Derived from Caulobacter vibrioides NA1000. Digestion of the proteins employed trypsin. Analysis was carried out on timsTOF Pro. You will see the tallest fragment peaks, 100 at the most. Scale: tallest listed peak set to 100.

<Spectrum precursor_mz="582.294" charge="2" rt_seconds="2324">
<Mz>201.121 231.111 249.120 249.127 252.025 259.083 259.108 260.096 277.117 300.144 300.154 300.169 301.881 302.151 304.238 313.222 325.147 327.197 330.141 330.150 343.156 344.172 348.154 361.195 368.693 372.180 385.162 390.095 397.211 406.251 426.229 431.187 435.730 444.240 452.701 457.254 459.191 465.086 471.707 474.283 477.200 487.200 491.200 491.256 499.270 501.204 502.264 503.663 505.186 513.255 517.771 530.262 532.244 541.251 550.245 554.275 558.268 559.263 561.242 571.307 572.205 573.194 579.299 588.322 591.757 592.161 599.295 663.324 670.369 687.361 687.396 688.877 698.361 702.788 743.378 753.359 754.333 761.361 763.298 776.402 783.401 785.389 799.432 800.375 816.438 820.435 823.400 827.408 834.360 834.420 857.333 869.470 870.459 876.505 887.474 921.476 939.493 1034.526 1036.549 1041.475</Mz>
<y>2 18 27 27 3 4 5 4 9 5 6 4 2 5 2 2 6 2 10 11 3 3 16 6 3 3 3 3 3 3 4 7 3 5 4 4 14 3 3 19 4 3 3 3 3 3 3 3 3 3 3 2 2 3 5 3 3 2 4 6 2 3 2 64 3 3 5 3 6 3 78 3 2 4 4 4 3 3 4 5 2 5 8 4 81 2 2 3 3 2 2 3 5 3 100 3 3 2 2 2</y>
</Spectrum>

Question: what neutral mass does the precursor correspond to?
Result 1162.573 Da; calc: (m/z − 1.00728) × 2.

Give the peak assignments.
361.195 (y2+ +WR) | 474.283 (y3+ +L) | 588.322 (y4+ +N) | 687.396 (y5+ +V) | 816.438 (y6+ +E) | 887.474 (y7+ +A) | 444.240 (y7++) | 1034.526 (y8+ +F) | 517.771 (y8++) | 277.117 (b2+ +EF) | 348.154 (b3+ +A) | 477.200 (b4+ +E) | 344.172 (y2-NH3+) | 457.254 (y3-NH3+) | 571.307 (y4-NH3+) | 670.369 (y5-NH3+) | 869.470 (y7-H2O+) | 870.459 (y7-NH3+) | 435.730 (y7-NH3++) | 259.108 (b2-H2O+) | 330.141 (b3-H2O+) | 459.191 (b4-H2O+) | 785.389 (b7-H2O+) | 249.120 (a2+) | 300.154 (int(AEV)) | 300.169 (int(LW))

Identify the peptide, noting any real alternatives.
EFAEVNLWR 0.99

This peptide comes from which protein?
Large ribosomal subunit protein uL15 (rplO, B8H4F3), residues 73 to 81.